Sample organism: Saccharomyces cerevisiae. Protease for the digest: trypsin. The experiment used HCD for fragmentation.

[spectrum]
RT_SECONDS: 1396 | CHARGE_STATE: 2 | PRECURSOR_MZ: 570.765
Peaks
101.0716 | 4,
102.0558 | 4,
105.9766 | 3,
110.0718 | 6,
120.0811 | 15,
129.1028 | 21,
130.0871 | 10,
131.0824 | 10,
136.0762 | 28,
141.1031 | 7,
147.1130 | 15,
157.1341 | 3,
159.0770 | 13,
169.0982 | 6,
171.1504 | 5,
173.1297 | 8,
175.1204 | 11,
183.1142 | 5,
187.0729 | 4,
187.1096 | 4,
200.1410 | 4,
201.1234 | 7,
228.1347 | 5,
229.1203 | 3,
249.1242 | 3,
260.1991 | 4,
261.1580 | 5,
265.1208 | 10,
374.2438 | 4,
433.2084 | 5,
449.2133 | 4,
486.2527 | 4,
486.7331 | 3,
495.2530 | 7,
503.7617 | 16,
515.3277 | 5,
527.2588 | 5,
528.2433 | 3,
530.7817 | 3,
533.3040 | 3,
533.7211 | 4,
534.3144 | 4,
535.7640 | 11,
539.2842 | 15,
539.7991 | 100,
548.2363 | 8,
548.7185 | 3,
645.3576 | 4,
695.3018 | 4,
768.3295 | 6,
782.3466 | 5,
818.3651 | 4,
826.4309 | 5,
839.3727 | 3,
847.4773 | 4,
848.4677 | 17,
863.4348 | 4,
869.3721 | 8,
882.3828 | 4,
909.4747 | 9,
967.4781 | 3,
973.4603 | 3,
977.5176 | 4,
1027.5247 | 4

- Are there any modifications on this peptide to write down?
  Yes, this peptide carries deamidation on N7.

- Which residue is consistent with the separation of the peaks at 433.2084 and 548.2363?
  The observed gap, 115.0279, agrees with the residue mass of asparagine (N) with deamidation, 115.0269.

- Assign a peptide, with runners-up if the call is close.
  SALSSFN(+0.98)GDNK
Chance of being right: 99%

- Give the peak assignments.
  y(1)-H2O 129.1028 | F immonium 120.0811 | y(1) 147.1130 | b(2) 159.0770 | y(1)-NH3 130.0871 | a(2) 131.0824 | y(8) 869.3721 | y(5) 548.2363 | y(4) 433.2084 | y(7) 782.3466 | y(10)^2 527.2588 | y(2) 261.1580 | y(6) 695.3018

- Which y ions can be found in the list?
  y1, y2, y4, y5, y6, y7, y8 and y10.